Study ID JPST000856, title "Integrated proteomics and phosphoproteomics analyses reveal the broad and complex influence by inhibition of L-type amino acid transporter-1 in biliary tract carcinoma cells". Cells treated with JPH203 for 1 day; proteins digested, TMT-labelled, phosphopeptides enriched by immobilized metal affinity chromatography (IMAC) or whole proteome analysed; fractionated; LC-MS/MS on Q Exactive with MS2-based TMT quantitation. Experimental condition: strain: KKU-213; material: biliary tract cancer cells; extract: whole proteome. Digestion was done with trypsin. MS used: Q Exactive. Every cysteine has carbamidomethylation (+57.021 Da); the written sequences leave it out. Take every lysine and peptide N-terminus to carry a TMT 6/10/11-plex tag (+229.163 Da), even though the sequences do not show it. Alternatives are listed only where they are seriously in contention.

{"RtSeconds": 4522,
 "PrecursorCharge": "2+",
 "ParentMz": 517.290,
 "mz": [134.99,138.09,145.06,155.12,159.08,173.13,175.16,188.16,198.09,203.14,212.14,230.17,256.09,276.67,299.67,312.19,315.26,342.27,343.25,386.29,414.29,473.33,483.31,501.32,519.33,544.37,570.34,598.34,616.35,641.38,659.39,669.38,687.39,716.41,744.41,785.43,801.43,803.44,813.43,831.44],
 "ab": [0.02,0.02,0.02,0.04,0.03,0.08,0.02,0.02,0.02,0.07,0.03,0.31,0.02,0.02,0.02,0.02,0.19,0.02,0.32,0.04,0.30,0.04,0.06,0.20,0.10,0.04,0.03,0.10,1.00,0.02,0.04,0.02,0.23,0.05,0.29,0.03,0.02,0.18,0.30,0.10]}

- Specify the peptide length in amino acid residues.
  The peptide has 9 residues.

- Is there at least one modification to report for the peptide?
  Yes, the following: deamidation on N4.

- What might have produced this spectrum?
  IASN[Deamidated]AGSIA
Posterior probability: 99%
Runners-up: nothing close

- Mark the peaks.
  145.06: internal-GS
159.08: internal-AS
203.14: y2
230.17: intact tag
315.26: a1
343.25: b1
386.29: a2
414.29: b2
473.33: a3
483.31: b3-H2O
501.32: b3
598.34: b4-H2O
616.35: b4
659.39: a5
669.38: b5-H2O
687.39: b5
716.41: a6
744.41: b6
803.44: a7
813.43: b7-H2O
831.44: b7